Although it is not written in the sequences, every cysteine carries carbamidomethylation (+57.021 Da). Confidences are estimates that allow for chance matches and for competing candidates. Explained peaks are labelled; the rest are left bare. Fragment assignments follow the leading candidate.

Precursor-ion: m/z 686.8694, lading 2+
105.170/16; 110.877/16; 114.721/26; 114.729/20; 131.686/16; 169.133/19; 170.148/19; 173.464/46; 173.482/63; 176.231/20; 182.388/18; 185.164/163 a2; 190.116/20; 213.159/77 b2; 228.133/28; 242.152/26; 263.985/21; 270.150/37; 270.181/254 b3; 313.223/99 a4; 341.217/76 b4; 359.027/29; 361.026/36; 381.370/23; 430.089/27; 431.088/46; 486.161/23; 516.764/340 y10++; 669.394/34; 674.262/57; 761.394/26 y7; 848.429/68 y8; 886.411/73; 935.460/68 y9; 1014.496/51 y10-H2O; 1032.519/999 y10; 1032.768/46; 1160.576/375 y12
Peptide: VIGAPSSSEADLVK
Confidence: 90%
Runners-up: -
Error: -0.2 ppm
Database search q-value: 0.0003
Taxon: Schizosaccharomyces japonicus
Order not shown by the fragments: V1-I2, S8-K14

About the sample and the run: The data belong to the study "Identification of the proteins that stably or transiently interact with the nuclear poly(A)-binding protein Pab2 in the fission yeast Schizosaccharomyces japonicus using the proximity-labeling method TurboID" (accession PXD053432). Source organism: Schizosaccharomyces japonicus. Recorded for this sample: material: vegetative cells; genotype: Pab2-TurboID fusion; treatment: bait: Pab2-TurboID proximity labeling; extract: streptavidin enrichment of biotinylated proteins. The digesting enzyme was trypsin. Acquisition details: instrument Orbitrap Fusion, fragmentation HCD.